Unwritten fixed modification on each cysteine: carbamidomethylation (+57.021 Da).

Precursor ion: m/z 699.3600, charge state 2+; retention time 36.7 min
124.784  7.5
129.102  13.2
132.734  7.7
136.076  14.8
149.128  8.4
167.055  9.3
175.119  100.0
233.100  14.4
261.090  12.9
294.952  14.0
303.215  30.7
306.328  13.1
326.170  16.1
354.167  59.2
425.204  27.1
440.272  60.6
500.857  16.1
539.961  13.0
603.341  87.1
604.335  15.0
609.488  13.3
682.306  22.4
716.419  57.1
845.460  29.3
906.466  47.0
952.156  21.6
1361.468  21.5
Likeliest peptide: (pyro)-QEIAQELYHKR (fairly high, 90%)
Modified residues: cyclisation to pyroglutamate on the N-terminus
Calculated mass: 1396.7099 Da
Matched intensity: 67%
Cleavages seen: 8 of 10
Source protein: Immunoglobulin superfamily member 6 (IGSF6, O95976)
Location: 204-214
Order not fixed by the main ion series: Q1-I3
Assigned peaks: 136.076 -> imm Y, 175.119 -> y1, 303.215 -> y2, 326.170 -> a3, 354.167 -> b3, 425.204 -> b4, 440.272 -> y3, 603.341 -> y4, 682.306 -> b6, 716.419 -> y5, 845.460 -> y6

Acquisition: Sample from Homo sapiens. Fragmentation mode: HCD.